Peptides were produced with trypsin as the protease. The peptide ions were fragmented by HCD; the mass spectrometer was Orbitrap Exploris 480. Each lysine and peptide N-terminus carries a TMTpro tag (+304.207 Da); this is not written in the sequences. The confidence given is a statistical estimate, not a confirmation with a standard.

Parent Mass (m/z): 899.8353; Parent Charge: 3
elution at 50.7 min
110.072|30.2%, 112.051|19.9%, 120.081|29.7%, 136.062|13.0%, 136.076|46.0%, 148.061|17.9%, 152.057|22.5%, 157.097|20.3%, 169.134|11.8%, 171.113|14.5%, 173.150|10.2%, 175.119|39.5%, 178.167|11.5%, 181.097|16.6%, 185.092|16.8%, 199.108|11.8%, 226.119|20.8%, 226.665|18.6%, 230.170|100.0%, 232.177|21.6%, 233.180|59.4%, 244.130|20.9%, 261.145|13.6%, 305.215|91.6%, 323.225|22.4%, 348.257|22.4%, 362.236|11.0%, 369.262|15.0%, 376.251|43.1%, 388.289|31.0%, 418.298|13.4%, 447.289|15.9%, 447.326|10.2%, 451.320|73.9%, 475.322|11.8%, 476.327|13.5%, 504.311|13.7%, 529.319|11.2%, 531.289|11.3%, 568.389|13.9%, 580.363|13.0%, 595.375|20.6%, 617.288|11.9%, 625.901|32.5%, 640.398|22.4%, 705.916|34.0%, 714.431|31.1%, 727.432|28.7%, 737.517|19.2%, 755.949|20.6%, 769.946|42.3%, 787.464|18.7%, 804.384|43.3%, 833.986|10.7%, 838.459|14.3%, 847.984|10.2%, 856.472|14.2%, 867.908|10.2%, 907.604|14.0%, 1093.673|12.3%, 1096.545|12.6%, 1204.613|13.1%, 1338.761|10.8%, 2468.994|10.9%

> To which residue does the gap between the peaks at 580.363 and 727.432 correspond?
The residue mass of phenylalanine (F) is 147.068, which matches the gap of 147.069.

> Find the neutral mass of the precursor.
Evaluating 3 × (m/z − 1.00728) gives 2696.484 Da.

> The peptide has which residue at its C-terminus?
K, that is, lysine.

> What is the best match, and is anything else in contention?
{"AAGKELTVDNSFEFEK": "very strong, 99%"}

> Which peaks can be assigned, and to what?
{"immonium F": 120.081, "cleaved tag": 305.215, "a(1)": 348.257, "b(1)": 376.251, "b(2)": 447.289, "y(1)": 451.320, "b(3)": 504.311, "y(2)": 580.363, "b(7) 2+": 640.398, "y(3)": 727.432, "y(4)-H2O": 838.459, "b(11) 2+": 847.984, "y(4)": 856.472, "y(7)": 1204.613}